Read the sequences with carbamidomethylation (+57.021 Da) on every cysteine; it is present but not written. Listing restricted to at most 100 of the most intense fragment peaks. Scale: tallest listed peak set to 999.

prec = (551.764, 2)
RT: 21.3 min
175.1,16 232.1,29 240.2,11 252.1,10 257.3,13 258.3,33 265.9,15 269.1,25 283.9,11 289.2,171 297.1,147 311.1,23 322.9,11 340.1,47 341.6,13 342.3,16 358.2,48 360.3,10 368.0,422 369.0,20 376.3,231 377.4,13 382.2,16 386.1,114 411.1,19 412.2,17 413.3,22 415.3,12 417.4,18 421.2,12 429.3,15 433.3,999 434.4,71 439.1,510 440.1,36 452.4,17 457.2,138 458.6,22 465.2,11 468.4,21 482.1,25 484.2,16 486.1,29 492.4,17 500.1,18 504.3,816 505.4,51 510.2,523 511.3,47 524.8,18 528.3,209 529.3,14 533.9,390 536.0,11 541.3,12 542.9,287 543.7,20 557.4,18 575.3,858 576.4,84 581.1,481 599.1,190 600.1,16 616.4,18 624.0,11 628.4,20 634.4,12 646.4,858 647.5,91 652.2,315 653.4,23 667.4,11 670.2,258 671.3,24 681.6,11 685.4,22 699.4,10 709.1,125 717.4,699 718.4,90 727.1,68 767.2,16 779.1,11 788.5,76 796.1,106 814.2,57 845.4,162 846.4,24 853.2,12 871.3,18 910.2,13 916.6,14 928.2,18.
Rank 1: EGAGAAAAAGSGGR
Probability: 0.99
Modifications: none | Theoretical neutral mass: 1101.5163 Da | Measured neutral mass: 1101.513 Da | Order taken from the database: E1-A3, G13-R14
Explained peaks: {"y2": 232.1, "b3": 258.3, "y3": 289.2, "b4-H2O": 297.1, "y4": 376.3, "y4 13C": 377.4, "b5": 386.1, "y5": 433.3, "y5 13C": 434.4, "b6": 457.2, "y6": 504.3, "y6 13C": 505.4, "b7-H2O": 510.2, "b7-H2O 13C": 511.3, "b7": 528.3, "b7 13C": 529.3, "prec-H2O²⁺": 542.9, "y7": 575.3, "y7 13C": 576.4, "y8": 646.4, "y8 13C": 647.5, "b9": 670.2, "b9 13C": 671.3, "y9": 717.4, "y9 13C": 718.4, "y10": 788.5, "y11": 845.4, "y11 13C": 846.4}

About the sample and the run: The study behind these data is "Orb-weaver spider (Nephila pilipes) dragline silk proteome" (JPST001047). organism=Nephila pilipes. Conditions of this sample: material: dragline silk. Digestion of the proteins employed trypsin. Source instrument: LTQ Orbitrap. Expect fragment mass errors of up to 0.5 m/z.